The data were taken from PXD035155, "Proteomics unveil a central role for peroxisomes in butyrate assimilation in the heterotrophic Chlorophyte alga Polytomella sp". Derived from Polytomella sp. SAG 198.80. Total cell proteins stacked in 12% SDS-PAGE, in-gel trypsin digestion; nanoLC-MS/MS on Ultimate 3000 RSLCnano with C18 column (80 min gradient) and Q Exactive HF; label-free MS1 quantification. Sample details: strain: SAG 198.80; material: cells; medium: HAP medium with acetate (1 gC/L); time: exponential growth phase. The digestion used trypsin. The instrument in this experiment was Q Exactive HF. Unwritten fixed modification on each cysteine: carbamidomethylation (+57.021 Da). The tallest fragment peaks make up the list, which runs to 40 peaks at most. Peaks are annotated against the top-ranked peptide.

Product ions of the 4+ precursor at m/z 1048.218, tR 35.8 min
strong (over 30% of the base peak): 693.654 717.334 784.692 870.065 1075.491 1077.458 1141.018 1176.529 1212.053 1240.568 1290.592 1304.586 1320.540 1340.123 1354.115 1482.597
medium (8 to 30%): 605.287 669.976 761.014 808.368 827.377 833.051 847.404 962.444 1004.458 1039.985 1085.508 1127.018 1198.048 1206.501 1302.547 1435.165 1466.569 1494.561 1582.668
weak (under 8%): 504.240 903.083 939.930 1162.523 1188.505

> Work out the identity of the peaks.
y4 (504.240), y5 (605.287), y7 (847.404), y8 (962.444), y9 (1077.458), y10 (1206.501), y11 (1320.540), y13 (1582.668), b9 (1085.508), b15^2+ (939.930), b16^2+ (1004.458), b16^3+ (669.976), b17^2+ (1039.985), b17^3+ (693.654), b18^2+ (1075.491), b18^3+ (717.334), b19^2+ (1141.018), b19^3+ (761.014), b20^2+ (1176.529), b20^3+ (784.692), b21^2+ (1212.053), b21^3+ (808.368), b22^2+ (1240.568), b22^3+ (827.377), b23^2+ (1304.586), b23^3+ (870.065), b24^2+ (1354.115), b24^3+ (903.083), y10-H2O (1188.505), y11-H2O (1302.547), y12-NH3 (1466.569)

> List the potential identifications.
LAELEREEDELEREHEAAMAAGQVYNEDDELTAEER [almost certain]

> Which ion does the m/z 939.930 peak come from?
The ion b15^2+ accounts for m/z 939.930: the first 15 residues (LAELEREEDELEREH), charge 2+.